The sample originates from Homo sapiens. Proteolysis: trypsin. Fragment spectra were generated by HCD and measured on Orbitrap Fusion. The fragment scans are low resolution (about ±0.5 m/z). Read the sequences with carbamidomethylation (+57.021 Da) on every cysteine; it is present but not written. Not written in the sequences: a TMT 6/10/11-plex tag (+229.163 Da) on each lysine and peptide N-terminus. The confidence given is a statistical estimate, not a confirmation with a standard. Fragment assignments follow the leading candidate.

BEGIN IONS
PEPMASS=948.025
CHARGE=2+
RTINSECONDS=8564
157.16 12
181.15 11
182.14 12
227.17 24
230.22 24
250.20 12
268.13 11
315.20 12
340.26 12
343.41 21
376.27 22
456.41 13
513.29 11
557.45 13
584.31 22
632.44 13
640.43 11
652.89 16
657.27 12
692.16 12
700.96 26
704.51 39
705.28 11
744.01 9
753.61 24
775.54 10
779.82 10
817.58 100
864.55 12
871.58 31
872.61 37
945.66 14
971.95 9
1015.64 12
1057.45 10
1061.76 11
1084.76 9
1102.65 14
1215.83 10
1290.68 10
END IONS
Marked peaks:
182.14,y1
343.41,b1
456.41,b2
557.45,b3
704.51,b4
817.58,b5
1015.64,b7
1102.65,b8
1215.83,b9
775.54,y7-H2O
1084.76,b8-H2O
315.20,a1
Proposed sequence: IITM[+15.9949]LPTSINAIEAY
Match confidence: near certain, 99%
Molecular formula: C83[13C]4H144N17[15N]O26S; Calculated monoisotopic mass: 1894.0324 Da; Matched intensity: 38%; Backbone bonds with an ion: 9 of 14; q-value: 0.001; Organism: Homo sapiens; Specificity: one end was not made by the enzyme